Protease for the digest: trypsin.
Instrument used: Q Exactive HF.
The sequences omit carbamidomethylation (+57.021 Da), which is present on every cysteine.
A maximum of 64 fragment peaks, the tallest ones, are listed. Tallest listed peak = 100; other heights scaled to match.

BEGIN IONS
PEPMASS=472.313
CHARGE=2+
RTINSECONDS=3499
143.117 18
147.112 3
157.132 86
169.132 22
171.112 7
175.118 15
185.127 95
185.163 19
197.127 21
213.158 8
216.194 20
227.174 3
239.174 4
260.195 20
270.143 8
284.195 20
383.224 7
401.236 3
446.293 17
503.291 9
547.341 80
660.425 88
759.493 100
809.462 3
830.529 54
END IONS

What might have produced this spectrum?
LAVLTSVLK [0.99]

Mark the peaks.
759.493 (y7), 185.127 (b2), 660.425 (y6), 157.132 (a2), 547.341 (y5), 830.529 (y8), 260.195 (y2), 284.195 (b3), 185.163 (int(VL-CO)), 143.117 (int(AV-CO)), 446.293 (y4), 213.158 (int(VL)), 171.112 (int(AV)), 147.112 (y1), 401.236 (int(VLTS))

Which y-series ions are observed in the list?
y1, y2, y4, y5, y6, y7 and y8.

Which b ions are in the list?
b2 and b3.

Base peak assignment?
m/z 759.493 represents y7, namely the last 7 residues (VLTSVLK), charge 1+.

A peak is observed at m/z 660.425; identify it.
m/z 660.425 represents y6, namely the last 6 residues (LTSVLK), charge 1+.